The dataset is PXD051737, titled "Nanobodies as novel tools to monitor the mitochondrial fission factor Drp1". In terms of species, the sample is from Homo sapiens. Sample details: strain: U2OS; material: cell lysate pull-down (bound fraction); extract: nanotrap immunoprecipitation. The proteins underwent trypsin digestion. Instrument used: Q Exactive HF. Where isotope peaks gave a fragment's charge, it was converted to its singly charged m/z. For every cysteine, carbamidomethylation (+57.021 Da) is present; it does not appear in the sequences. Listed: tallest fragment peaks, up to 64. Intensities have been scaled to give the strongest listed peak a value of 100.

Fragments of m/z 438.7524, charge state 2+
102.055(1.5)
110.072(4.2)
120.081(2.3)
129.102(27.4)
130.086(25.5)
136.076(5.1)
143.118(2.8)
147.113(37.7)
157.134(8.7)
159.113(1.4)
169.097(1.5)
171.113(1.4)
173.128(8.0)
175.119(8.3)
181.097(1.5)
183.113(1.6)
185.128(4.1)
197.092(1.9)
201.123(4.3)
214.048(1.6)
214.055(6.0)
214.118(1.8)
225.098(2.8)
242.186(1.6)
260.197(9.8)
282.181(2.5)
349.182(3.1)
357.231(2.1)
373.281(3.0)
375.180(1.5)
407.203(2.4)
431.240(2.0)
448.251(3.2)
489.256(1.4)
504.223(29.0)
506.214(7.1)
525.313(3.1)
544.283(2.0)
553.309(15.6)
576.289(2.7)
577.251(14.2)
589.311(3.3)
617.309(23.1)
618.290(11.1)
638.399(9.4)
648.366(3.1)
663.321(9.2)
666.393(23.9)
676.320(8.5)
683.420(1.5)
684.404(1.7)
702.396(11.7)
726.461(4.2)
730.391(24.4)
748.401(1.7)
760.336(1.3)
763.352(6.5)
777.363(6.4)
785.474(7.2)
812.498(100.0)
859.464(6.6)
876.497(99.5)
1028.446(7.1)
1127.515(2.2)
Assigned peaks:
147.113 → y1
260.197 → y2
373.281 → y3
375.180 → b3
504.223 → b4
617.309 → b5
730.391 → b6
129.102 → y1-H2O
130.086 → y1-NH3
242.186 → y2-H2O
553.309 → b5-CH4SO
666.393 → b6-CH4SO
589.311 → a5
702.396 → a6
876.497 → parent
102.055 → Imm-E
Interpretation: RAM[Oxidation]EILK 45%; else RAM[Oxidation]ELLK 45%
These differ only by I and L, which have the same mass.